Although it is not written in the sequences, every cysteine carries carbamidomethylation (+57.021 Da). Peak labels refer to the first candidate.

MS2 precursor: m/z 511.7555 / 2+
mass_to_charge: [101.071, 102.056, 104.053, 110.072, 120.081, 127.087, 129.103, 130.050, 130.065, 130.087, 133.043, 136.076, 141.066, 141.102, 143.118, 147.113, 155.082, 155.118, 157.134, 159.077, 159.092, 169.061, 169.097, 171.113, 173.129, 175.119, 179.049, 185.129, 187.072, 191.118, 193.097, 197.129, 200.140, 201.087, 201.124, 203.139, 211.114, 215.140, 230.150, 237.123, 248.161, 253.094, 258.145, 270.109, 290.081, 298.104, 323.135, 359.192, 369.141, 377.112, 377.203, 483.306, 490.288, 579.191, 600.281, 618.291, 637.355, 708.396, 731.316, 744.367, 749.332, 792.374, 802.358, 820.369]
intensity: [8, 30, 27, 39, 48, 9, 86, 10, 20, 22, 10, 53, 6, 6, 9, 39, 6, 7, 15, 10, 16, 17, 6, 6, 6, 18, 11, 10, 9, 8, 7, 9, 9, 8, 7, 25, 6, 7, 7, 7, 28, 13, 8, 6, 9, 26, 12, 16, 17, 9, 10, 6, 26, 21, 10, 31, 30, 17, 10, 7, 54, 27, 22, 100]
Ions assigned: 102.056 E immonium; 104.053 M immonium; 133.043 C(cam) immonium; 185.129 y2-H2O; 203.139 y2; 377.112 int(CES); 600.281 b5-H2O; 618.291 b5; 731.316 b6-H2O; 749.332 b6; 792.374 a7; 802.358 b7-H2O; 820.369 b7
Best candidate: KLCESMAIA
How sure: 65%
Neutral mass: 1021.496 Da

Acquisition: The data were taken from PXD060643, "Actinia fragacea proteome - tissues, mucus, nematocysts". The material is from Actinia fragacea. Experimental condition: extract: SDT buffer protein extract, trypsin digest. Digested with trypsin. Fragmentation was carried out by HCD, with Q Exactive HF as the instrument.